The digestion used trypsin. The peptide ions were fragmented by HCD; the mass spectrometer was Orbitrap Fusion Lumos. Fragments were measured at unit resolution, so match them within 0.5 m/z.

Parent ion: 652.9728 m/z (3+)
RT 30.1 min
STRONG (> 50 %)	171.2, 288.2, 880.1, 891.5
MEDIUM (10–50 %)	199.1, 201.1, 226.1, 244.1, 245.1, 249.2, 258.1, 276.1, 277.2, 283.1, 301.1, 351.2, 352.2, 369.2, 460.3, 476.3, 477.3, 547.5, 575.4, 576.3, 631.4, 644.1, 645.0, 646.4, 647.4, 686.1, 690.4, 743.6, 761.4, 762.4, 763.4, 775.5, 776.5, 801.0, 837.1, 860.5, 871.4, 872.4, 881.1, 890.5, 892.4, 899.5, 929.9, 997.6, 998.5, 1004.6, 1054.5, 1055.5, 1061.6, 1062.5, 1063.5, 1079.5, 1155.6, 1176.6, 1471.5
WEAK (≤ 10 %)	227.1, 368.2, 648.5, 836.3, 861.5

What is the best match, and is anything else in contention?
{"VVSADDNTTGHVWDGDLR": "99%"}

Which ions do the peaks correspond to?
171.2,a2
199.1,b2
258.1,a3
288.2,y2
460.3,y4
575.4,y5
686.1,y12(2+)
743.6,y13(2+)
761.4,y6
762.4,y6 13C
801.0,y14(2+)
836.3,y15(2+)
860.5,y7
861.5,y7 13C
880.1,y16(2+)
929.9,y17(2+)
997.6,y8
1054.5,y9
1055.5,y9 13C
1079.5,b11-H2O
1155.6,y10